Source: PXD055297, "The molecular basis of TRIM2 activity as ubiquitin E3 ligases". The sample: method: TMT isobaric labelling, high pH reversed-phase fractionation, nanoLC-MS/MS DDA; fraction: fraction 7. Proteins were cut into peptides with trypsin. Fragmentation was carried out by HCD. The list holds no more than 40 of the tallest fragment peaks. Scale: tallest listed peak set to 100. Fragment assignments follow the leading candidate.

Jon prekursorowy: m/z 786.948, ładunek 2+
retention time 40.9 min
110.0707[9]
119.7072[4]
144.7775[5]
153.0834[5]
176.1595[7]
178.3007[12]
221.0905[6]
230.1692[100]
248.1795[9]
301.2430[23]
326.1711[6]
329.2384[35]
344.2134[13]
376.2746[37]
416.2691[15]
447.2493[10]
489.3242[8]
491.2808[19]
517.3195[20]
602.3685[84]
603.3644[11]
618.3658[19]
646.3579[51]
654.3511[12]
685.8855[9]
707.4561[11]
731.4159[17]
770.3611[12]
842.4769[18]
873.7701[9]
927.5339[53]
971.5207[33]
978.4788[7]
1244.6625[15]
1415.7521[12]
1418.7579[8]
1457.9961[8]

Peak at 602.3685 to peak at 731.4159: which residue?
The difference is 129.0474, which corresponds to glutamate (E), residue mass 129.0426.

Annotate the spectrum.
y1 at 376.27 | y3 at 602.37 | y4 at 731.42 | y6 at 927.53 | y9 at 1244.66 | b1 at 329.24 | b2 at 416.27 | b3 at 517.32 | b4 at 646.36 | b6 at 842.48 | b7 at 971.52 | a1 at 301.24 | a3 at 489.32 | a4 at 618.37 | int. EPV at 326.17 | tag ion at 230.17

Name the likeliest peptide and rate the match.
(+229.16)-VSTEPVEPEK(+229.16) (99%)

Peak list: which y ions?
y1, y3, y4, y6 and y9.